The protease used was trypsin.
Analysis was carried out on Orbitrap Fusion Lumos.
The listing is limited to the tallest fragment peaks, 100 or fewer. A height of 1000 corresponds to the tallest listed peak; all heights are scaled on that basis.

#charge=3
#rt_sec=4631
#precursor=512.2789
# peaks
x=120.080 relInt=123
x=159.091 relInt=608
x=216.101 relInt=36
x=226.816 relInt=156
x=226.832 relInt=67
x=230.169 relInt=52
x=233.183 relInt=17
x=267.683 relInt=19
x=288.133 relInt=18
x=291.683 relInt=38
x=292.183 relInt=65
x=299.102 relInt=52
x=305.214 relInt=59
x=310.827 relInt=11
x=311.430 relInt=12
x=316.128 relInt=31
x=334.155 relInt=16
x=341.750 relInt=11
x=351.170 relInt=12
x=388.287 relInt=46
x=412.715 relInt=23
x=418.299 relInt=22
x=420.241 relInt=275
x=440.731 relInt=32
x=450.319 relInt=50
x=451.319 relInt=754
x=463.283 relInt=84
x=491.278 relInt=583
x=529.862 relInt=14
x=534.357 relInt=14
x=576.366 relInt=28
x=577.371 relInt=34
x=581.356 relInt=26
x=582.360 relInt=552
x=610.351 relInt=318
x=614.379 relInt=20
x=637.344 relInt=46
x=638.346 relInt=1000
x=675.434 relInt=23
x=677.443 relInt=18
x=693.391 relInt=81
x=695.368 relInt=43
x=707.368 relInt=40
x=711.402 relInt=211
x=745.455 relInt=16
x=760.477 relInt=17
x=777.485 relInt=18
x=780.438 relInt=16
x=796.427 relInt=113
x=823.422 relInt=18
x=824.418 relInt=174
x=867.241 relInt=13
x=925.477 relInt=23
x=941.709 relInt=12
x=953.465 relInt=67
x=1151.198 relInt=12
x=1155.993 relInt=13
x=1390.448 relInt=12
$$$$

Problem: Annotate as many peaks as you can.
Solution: 120.080 immonium F | 159.091 immonium W | 288.133 int(WE-CO) | 291.683 y2++ | 305.214 intact tag | 316.128 int(WE) | 334.155 int(FW) | 420.241 b1 | 440.731 y4-NH3++ | 451.319 y1 | 463.283 a2 | 491.278 b2 | 582.360 y2 | 610.351 a3 | 638.346 b3 | 693.391 y3-H2O | 711.402 y3 | 796.427 a4 | 824.418 b4 | 925.477 a5 | 953.465 b5

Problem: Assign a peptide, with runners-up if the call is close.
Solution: [TMTpro]-DAFWEMK[TMTpro] [very strong, 99%]

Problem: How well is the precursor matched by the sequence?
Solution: From the calculated m/z, 512.2788, an error of +0.1 ppm follows.